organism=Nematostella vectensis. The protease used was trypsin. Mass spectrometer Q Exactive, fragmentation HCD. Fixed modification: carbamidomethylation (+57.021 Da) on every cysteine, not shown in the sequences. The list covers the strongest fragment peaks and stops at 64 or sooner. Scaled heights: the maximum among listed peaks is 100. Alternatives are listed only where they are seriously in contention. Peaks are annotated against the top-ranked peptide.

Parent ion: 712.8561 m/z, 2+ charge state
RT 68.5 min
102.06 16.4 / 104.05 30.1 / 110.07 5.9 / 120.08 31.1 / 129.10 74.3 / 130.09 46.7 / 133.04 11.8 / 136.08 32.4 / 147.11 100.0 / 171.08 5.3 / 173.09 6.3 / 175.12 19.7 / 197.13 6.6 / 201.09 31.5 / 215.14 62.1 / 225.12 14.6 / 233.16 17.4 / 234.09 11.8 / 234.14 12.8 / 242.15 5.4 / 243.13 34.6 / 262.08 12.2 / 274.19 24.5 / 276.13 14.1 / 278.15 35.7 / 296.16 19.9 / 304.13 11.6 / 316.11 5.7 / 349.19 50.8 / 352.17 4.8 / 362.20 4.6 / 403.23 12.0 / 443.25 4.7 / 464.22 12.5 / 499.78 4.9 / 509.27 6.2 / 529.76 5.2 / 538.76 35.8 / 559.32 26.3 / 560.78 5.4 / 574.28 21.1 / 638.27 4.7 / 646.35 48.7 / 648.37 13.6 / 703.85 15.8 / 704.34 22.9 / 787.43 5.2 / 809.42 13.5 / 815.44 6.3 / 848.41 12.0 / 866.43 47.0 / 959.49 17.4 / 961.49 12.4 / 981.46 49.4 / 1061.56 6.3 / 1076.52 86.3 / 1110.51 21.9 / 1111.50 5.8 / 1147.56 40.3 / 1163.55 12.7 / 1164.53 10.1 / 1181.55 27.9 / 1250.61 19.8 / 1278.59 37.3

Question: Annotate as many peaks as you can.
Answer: 147.11 y1 +K, 278.15 y2 +M, 349.19 y3 +A, 464.22 y4 +D, 262.08 b2 +CT, 638.27 b5 +GYR, 848.41 b7 +PI, 961.49 b8 +L, 1076.52 b9 +D, 538.76 b9(2+), 1147.56 b10 +A, 574.28 b10(2+), 1278.59 b11 +M, 129.10 y1-H2O, 130.09 y1-NH3, 529.76 b9-H2O(2+), 133.04 a1, 234.09 a2, 1250.61 a11, 703.85 p-H2O(2+), 704.34 p-NH3(2+), 104.05 immonium M, 136.08 immonium Y

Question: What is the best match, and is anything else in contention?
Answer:
1. CTGYRPILDAMK (very strong, 99%)

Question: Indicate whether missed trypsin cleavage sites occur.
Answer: There are none.

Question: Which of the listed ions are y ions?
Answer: y1, y2, y3 and y4.

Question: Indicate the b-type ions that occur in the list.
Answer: b2, b5, b7, b8, b9, b10 and b11.